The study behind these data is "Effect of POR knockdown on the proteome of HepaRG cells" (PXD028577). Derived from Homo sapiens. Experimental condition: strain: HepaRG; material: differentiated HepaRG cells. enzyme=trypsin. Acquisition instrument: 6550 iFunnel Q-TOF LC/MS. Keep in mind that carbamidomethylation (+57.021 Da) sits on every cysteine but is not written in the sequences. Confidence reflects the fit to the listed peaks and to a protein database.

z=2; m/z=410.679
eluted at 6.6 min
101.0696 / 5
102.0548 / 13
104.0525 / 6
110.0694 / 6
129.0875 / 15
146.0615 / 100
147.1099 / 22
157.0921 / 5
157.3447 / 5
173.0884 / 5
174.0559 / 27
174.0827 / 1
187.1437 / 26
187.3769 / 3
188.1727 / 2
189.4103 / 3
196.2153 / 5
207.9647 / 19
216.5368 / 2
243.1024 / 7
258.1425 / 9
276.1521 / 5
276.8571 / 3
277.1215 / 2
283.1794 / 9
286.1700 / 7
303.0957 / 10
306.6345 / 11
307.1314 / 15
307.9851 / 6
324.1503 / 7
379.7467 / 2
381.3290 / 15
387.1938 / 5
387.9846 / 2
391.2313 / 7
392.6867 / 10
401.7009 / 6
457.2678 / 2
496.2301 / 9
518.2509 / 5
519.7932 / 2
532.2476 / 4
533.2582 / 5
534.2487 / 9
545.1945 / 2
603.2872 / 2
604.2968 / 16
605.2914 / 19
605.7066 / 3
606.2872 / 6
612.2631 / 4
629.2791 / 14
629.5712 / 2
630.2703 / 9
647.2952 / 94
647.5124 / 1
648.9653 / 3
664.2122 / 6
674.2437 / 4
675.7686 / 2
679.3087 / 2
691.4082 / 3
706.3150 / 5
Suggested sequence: [Acetyl]-MADQGEK, 0.65
Assignments:
101.0696,imm(Q)
102.0548,imm(E)
104.0525,imm(M)
146.0615,a1
147.1099,y1
174.0559,b1
258.1425,y2-H2O
276.1521,y2
324.1503,y6++
545.1945,b5
629.2791,y6-H2O
630.2703,y6-NH3
647.2952,y6
674.2437,b6